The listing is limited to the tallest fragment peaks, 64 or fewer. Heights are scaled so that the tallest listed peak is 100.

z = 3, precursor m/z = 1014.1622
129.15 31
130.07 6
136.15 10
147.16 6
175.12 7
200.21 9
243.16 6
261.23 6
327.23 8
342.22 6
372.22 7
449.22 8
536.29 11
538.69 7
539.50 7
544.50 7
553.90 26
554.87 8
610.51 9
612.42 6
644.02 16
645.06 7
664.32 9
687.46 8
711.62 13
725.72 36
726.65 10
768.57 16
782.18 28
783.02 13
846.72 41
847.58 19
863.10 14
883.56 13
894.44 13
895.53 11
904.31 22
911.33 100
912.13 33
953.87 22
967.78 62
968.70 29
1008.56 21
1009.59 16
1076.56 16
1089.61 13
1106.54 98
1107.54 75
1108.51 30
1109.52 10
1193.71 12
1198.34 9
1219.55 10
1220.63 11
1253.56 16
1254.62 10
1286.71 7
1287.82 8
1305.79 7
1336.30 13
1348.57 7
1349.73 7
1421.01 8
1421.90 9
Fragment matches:
147.16: y1
261.23: y2
449.22: y4
536.29: y5
664.32: y6
894.44: y8
1106.54: y10
553.90: y10(2+)
1219.55: y11
610.51: y11(2+)
1348.57: y12
1421.01: y24(2+)
200.21: b2
1286.71: b11
644.02: b11(2+)
725.72: b12(2+)
782.18: b13(2+)
846.72: b14(2+)
911.33: b15(2+)
967.78: b16(2+)
883.56: b23(3+)
243.16: y2-H2O
342.22: a4
129.15: y1-H2O or b3(2+)
136.15: Y immonium
1107.54: y10+i
1349.73: y12+i
Top hit: AKGLFEQRVEQYLEELPDTEQSGMNK at M+1
Reliability: 55%
Also possible: AKGLFEQ[+0.9840]RVEQYLEELPDTEQSGMNK (15%); AKGLFEQRVEQ[+0.9840]YLEELPDTEQSGMNK (15%)
From protein: DENN domain-containing protein 2B (Dennd2b, Q924W7); Location: 1093-1118; Precursor neutral mass: 3039.465 Da (M+1 peak)

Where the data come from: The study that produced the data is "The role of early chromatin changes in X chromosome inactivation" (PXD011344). The analysed material came from Mus musculus. Conditions of this sample: strain: TX1072 female embryonic stem cell line or derived clone; material: embryonic stem cell nuclear extract; extract: anti-FLAG immunoprecipitation, on-bead digest. The proteins had been digested by trypsin. Note that the data were acquired on Orbitrap Fusion with HCD fragmentation. Fragment m/z values are accurate only to about 0.5.